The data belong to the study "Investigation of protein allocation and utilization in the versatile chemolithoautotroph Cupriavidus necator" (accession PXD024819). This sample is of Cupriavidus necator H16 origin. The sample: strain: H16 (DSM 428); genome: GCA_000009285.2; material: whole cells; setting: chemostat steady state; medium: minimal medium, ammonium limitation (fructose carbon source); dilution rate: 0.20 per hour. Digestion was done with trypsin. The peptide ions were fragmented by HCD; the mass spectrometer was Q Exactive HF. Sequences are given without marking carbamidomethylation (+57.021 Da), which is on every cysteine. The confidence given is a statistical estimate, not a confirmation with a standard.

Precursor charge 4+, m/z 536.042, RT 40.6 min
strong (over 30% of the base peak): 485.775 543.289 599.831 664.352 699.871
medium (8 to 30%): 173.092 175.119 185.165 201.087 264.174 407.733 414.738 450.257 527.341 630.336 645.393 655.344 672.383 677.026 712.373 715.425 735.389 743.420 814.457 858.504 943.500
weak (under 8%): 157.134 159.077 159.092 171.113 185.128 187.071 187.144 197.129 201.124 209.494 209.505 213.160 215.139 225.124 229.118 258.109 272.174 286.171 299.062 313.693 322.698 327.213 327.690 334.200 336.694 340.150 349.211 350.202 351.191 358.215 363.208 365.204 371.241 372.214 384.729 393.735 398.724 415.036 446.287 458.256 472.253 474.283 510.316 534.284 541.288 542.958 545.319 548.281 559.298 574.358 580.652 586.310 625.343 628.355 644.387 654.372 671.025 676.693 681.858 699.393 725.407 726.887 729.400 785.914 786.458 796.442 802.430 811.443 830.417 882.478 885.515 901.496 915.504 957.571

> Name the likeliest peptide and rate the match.
LGRFPTAAELDAAVSDRPVR
Assignment confidence: near certain, 99%

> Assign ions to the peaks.
y1 (175.119), y3 (371.241), y4 (527.341), y4²⁺ (264.174), y6 (729.400), y6²⁺ (365.204), y7²⁺ (414.738), y8²⁺ (450.257), y9²⁺ (485.775), y10²⁺ (543.289), y11²⁺ (599.831), y12²⁺ (664.352), y13²⁺ (699.871), y14²⁺ (735.389), y15²⁺ (785.914), y19³⁺ (676.693), b2 (171.113), b3 (327.213), b4 (474.283), b5²⁺ (286.171), b6 (672.383), b6²⁺ (336.694), b7 (743.420), b7²⁺ (372.214), b8 (814.457), b8²⁺ (407.733), b9 (943.500), b9²⁺ (472.253), b11²⁺ (586.310), y4-NH3 (510.316), y5-NH3 (625.343), y6-NH3 (712.373), y7-NH3 (811.443), y8-NH3 (882.478), y10-H2O²⁺ (534.284), b6-H2O (654.372), b6-H2O²⁺ (327.690), b7-H2O (725.407), b7-H2O²⁺ (363.208), b8-H2O (796.442), b8-H2O²⁺ (398.724), a4 (446.287), a6 (644.387), a7 (715.425), a8 (786.458), a9 (915.504), internal DA-CO (159.077), internal TA (173.092), internal DA (187.071), internal PV (197.129), internal AE (201.087), internal LD-CO (201.124), internal LD (229.118), internal DAA (258.109), y19³⁺+i (677.026)
Likely also present: IVNVASVAGLK [z=2] - b2 (213.160), y6 (574.358), y7 (645.393), y9 (858.504), y10 (957.571)